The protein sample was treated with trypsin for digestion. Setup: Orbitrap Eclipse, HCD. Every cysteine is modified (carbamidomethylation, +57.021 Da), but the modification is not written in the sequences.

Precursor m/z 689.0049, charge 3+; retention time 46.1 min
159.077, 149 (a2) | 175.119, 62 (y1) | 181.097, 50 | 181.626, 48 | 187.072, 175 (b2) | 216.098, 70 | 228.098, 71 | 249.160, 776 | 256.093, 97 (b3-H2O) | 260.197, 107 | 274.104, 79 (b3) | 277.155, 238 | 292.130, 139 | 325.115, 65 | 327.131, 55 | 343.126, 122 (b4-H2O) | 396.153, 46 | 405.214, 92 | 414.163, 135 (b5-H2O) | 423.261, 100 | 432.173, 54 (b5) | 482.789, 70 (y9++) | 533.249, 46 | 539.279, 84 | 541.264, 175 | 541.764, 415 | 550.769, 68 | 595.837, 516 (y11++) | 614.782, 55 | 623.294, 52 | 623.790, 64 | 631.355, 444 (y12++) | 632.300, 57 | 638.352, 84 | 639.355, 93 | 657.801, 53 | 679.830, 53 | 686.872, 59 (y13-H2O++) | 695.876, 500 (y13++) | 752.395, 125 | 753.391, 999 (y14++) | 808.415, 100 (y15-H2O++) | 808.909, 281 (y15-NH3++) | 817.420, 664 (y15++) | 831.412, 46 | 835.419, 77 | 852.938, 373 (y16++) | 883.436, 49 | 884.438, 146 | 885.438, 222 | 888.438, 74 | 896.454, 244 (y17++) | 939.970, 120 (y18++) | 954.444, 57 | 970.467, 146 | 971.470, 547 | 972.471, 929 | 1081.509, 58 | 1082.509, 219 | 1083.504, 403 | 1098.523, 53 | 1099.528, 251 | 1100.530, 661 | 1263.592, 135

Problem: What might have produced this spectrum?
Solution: DASSAQDEAPEALAPRPPSR
ID confidence: 0.99
Also possible: none found

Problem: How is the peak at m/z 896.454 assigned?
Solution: The signal at m/z 896.454 corresponds to y17++, namely the last 17 residues (SAQDEAPEALAPRPPSR), charge 2+.

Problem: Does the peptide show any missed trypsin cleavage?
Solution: No missed cleavages.

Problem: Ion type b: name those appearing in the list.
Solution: b2, b3 and b5.